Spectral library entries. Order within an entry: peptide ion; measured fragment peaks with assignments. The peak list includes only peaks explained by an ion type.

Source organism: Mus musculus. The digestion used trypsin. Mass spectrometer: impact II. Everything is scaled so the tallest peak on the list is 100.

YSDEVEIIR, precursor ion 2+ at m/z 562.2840
223.107 31 a2
288.206 13 y2
348.120 13 b3-H2O
401.293 26 y3
530.337 35 y4
629.407 35 y5
856.446 18 y7-NH3
960.499 100 y8
Reliability: 99%